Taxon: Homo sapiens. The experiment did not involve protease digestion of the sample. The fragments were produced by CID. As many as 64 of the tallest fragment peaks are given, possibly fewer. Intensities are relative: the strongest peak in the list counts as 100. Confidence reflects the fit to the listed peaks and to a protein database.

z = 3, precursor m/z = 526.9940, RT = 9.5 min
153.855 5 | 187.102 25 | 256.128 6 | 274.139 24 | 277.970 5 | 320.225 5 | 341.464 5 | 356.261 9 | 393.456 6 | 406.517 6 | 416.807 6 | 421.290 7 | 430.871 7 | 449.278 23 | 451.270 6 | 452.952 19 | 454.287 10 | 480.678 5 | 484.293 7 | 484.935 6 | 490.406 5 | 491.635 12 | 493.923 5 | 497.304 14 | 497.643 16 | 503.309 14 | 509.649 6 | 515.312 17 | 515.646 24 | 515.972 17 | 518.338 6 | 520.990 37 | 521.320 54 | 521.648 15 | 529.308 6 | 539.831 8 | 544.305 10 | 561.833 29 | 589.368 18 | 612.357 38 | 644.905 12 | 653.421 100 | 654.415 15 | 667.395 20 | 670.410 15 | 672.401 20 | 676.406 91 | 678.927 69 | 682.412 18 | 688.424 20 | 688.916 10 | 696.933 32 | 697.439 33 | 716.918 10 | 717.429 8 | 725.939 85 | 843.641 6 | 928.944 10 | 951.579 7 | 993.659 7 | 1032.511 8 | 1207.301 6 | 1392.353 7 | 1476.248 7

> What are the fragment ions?
653.42 b(12)++, 676.41 y(13)++, 725.94 y(14)++, 521.32 prec-NH3+++, 612.36 y(12)++, 520.99 prec-H2O+++, 697.44 b(13)++ 13C, 696.93 b(13)++, 561.83 y(11)++, 274.14 y(3), 449.28 y(9)++, 667.40 y(13)-H2O++, 688.42 b(13)-NH3++, 672.40 y(7), 589.37 b(11)++, 682.41 b(6), 644.91 b(12)-NH3++, 454.29 b(8)++, 544.31 y(6), 356.26 b(3), 717.43 y(14)-NH3++, 484.29 y(14)+++, 518.34 b(9)++, 451.27 y(13)+++, 256.13 y(3)-H2O

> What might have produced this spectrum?
KVKTPQPKKAAKSPA
Confidence: 99%